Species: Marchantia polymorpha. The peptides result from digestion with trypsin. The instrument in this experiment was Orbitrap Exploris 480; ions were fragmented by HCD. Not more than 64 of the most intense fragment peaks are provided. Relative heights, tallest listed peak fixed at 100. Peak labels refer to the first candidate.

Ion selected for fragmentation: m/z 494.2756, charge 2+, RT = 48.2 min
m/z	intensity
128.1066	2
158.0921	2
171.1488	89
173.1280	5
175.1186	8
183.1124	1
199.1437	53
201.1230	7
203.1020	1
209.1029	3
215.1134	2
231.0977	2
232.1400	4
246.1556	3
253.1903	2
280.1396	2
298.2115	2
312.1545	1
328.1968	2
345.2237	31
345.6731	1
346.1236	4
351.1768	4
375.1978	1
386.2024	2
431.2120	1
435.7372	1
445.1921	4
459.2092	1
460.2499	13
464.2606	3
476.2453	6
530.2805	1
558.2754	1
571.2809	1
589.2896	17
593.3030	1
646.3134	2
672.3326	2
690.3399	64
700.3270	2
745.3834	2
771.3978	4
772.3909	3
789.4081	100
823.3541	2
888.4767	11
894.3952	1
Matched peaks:
175.12  y1+
232.14  y2+
345.22  y3+
460.25  y4+
589.29  y5+
690.34  y6+
345.67  y6++
789.41  y7+
888.48  y8+
199.14  b2+
298.21  b3+
158.09  y1-NH3+
215.11  y2-NH3+
328.20  y3-NH3+
571.28  y5-H2O+
672.33  y6-H2O+
771.40  y7-H2O+
386.20  y7-H2O++
435.74  y8-H2O++
171.15  a2+
173.13  internal VT-CO
183.11  internal VT-H2O
201.12  internal VT
203.10  internal TE-CO
231.10  internal TE
346.12  internal TED
445.19  internal VTED
459.21  internal TEDI
Ranked matches: {"VVVTEDIGR": "99%"}
Elemental formula: C42H74N12O15
Mass error: -3.0 ppm
Bonds covered: 8 of 8
Taxon: Marchantia polymorpha
Observed mass: 986.537 Da
Order taken from the database: none